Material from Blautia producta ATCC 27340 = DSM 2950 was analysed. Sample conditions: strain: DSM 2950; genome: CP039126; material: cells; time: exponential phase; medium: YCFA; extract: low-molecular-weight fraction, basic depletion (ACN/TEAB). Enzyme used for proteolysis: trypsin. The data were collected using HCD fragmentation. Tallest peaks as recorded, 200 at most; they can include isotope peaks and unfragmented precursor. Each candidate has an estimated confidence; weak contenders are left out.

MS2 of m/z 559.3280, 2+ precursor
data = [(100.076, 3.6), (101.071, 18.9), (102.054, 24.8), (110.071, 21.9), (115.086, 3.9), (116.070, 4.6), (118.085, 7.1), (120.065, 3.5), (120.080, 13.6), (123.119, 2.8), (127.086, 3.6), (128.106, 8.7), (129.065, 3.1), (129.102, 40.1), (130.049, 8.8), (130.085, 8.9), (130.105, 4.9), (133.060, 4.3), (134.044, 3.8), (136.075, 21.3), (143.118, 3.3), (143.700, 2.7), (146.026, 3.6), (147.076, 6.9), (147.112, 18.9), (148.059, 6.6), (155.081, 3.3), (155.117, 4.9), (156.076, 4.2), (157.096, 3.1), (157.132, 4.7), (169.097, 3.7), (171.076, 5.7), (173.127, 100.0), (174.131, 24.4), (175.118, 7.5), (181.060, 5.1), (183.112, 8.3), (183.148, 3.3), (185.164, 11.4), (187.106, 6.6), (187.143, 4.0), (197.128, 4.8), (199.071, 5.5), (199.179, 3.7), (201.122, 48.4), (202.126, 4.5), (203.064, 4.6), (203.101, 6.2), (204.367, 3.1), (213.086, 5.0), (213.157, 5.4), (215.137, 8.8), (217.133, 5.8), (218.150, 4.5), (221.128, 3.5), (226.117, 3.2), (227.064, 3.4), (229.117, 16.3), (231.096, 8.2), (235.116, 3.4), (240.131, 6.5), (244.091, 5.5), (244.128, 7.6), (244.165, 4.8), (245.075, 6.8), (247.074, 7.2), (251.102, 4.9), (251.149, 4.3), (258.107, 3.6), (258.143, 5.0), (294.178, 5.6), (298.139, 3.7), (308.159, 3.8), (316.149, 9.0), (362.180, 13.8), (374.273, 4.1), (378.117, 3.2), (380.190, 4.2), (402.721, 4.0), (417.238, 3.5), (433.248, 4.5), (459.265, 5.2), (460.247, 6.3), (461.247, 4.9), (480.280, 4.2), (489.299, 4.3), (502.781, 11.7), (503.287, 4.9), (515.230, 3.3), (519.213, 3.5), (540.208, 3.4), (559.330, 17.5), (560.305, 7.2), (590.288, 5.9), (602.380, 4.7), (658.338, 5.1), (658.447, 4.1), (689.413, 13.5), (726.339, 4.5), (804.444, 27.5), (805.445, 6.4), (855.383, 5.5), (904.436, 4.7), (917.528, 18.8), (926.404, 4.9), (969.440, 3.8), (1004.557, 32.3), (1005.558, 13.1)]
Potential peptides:
* ISLN[Deamidated]SIDKVK, 0.99
Molecular formula: C49H88N12O17
Theoretical neutral mass: 1116.6390 Da
Precursor mass error: +2.2 ppm
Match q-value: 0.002
Observed mass: 1116.641 Da
Matched peaks: {"173.13": "a2", "201.12": "b2", "129.10": "y1-H2O", "1004.56": "y9", "804.44": "y7", "174.13": "a2 13C", "147.11": "y1", "917.53": "y8", "689.41": "y6", "1005.56": "y9 13C", "502.78": "y9^2", "316.15": "int(SLN[Deamidated])", "130.09": "y1-NH3", "183.11": "b2-H2O", "805.45": "y7 13C", "459.27": "y8^2", "130.11": "y1-H2O 13C", "503.29": "y9^2 13C", "602.38": "y5", "202.13": "b2 13C", "489.30": "y4", "374.27": "y3", "402.72": "y7^2", "298.14": "int(SLN[Deamidated]-H2O)"}